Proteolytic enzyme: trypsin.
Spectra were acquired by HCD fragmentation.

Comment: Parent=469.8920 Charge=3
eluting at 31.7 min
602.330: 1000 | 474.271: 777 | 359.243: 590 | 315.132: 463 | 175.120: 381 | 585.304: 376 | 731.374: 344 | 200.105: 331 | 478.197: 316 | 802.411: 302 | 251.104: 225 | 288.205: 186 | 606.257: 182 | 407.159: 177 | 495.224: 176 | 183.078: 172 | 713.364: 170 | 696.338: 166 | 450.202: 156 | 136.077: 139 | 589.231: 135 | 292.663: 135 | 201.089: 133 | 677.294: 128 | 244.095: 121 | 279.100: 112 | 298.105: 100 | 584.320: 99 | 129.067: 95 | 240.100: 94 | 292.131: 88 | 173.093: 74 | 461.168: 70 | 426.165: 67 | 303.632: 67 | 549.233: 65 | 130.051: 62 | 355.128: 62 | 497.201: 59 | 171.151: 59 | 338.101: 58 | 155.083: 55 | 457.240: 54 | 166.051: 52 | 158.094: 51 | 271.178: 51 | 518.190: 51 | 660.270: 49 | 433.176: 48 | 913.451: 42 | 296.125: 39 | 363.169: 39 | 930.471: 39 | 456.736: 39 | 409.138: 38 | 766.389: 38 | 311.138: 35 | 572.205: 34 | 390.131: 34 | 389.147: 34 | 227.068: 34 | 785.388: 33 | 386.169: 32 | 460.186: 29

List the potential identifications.
  AQDYQAEQDALR | secure

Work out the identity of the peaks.
y5 at 602.330; y4 at 474.271; y3 at 359.243; b3 at 315.132; y1 at 175.120; y5-NH3 at 585.304; y6 at 731.374; b2 at 200.105; b4 at 478.197; y7 at 802.411; internal DY-CO at 251.104; y2 at 288.205; b5 at 606.257; internal QDY at 407.159; b2-NH3 at 183.078; y6-H2O at 713.364; a4 at 450.202; Y immonium at 136.077; b5-NH3 at 589.231; y5-H2O 2+ at 292.663; internal AE at 201.089; b6 at 677.294; internal QD at 244.095; internal DY at 279.100; b3-NH3 at 298.105; y5-H2O at 584.320; internal YQ at 292.131; internal AE-CO at 173.093; b4-NH3 at 461.168; y4-NH3 at 457.240; y1-NH3 at 158.094; y2-NH3 at 271.178; b6-NH3 at 660.270; y8-NH3 at 913.451; internal YQA at 363.169; y8 at 930.471; y8-H2O 2+ at 456.736; y7-NH3 at 785.388; b4-H2O at 460.186